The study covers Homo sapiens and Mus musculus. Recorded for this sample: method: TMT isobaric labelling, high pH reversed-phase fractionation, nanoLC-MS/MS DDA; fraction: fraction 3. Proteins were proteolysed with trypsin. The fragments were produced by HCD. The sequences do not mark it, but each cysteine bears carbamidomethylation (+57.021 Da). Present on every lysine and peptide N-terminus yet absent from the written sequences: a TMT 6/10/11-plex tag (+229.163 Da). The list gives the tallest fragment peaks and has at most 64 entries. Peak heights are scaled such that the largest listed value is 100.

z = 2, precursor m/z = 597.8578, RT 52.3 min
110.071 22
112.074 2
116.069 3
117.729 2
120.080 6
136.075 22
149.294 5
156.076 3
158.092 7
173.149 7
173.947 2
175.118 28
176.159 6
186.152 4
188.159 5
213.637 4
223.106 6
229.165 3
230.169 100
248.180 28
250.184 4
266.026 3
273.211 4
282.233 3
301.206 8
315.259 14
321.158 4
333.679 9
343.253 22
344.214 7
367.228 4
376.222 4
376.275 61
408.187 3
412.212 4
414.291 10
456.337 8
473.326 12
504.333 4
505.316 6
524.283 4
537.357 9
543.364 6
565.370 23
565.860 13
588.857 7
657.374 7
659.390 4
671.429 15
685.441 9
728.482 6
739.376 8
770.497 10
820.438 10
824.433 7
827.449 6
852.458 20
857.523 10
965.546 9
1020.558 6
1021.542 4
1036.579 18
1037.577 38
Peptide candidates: {"ILSQVSYR": "99%"}
Elemental formula: C51[13C]4H92N13[15N]O15
Calculated mass: 1193.6971 Da
Precursor mass error: +3.3 ppm
Matched intensity: 40%
Backbone bonds with an ion: 7 of 7
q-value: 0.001
Observed mass: 1193.701 Da
Fragment assignments: Imm-Y 136.075, y1-NH3 158.092, y1 175.118, cleaved tag 230.169, a1 315.259, y2-NH3 321.158, b1 343.253, y3-NH3 408.187, b2 456.337, y4 524.283, b3 543.364, precursor-H2O(2+) 588.857, b4 671.429, y6 739.376, b5 770.497, y7 852.458, b6 857.523